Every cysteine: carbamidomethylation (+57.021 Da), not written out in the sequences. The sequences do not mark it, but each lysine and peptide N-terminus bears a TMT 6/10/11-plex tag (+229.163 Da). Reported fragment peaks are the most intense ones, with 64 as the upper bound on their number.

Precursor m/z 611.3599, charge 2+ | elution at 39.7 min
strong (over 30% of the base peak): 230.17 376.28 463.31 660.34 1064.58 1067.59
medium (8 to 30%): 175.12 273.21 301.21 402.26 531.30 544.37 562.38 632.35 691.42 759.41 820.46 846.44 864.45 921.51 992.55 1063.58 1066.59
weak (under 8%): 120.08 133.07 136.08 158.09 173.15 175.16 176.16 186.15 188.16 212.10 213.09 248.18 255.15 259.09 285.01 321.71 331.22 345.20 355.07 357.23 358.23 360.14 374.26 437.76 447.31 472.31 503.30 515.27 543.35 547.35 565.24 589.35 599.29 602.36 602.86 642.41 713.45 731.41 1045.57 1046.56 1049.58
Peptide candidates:
* ATEEVSK	firm, 99%
Modified residues: only the fixed ones
Elemental formula: C47[13C]8H94N10[15N]2O18
Monoisotopic mass: 1220.7018 Da
Mass error: +2.8 ppm
Intensity explained: 56%
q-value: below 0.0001
Protein: Calcium-binding protein 39 (Cab39, Q06138)
Species: Mus musculus
Measured neutral mass: 1220.705 Da
Residues the ladder does not order: none
Peaks accounted for:
376.28	y1+
463.31	y2+
562.38	y3+
691.42	y4+
820.46	y5+
921.51	y6+
301.21	b1+
402.26	b2+
531.30	b3+
660.34	b4+
759.41	b5+
846.44	b6+
544.37	y3-H2O+
273.21	a1+
374.26	a2+
503.30	a3+
632.35	a4+
731.41	a5+
602.36	precursor-H2O++
259.09	internal EE
360.14	internal TEE
230.17	cleaved tag
602.86	precursor-H2O++ 13C

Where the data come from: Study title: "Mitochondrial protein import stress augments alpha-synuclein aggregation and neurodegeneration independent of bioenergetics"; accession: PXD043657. Material from Mus musculus was analysed. The sample: material: spinal cord, Triton X-100 insoluble fraction; extract: 0.5% Triton X-100 insoluble fraction. The sample was digested using trypsin. Source instrument: Orbitrap Fusion Lumos.